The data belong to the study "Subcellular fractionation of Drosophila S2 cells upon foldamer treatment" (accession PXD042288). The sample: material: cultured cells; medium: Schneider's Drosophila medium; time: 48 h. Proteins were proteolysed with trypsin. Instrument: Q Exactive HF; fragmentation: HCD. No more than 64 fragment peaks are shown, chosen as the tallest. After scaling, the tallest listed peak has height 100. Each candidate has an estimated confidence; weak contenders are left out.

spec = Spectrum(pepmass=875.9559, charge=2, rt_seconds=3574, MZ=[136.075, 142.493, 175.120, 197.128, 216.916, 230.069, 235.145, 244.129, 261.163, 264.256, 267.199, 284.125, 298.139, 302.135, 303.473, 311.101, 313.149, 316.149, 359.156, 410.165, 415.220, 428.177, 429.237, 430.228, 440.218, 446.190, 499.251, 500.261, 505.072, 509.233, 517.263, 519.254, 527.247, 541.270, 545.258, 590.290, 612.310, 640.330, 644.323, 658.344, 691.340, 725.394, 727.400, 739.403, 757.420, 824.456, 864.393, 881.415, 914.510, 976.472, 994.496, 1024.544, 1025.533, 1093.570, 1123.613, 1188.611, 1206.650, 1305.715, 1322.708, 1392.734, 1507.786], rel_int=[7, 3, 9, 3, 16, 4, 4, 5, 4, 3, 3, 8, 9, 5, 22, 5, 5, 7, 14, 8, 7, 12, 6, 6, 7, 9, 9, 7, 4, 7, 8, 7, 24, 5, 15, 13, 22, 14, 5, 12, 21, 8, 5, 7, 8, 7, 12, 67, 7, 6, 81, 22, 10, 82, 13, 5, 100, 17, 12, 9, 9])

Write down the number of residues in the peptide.
The peptide is 16 residues long.

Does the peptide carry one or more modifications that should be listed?
Yes. Present: oxidation to kynurenine on W10.

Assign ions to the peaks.
ion	m/z
y1 +R	175.12
y4 +NTE	519.25
y5 +A	590.29
y6 +T	691.34
y7 +W[+3.9949]	881.42
y8 +L	994.50
y9 +V	1093.57
y10 +I	1206.65
y11 +V	1305.72
y12 +S	1392.73
y13 +D	1507.79
b3 +SGV	244.13
b4 +D	359.16
b5 +S	446.19
b6 +V	545.26
b7 +I	658.34
b8 +V	757.42
y7-NH3	864.39
b5-H2O	428.18
b6-H2O	527.25
b7-H2O	640.33
b8-H2O	739.40
a6	517.26
int(VDS-H2O)	284.13
int(VDS)	302.14
int(DSVI)	415.22

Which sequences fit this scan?
SGVDSVIVLW[+3.9949]TANTER
Posterior probability: 90%
Also possible: none found

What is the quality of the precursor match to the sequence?
The calculated m/z is 875.9521, so the error is +4.3 ppm.

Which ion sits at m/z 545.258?
m/z 545.258 is b6: the first 6 residues (SGVDSV), charge 1+.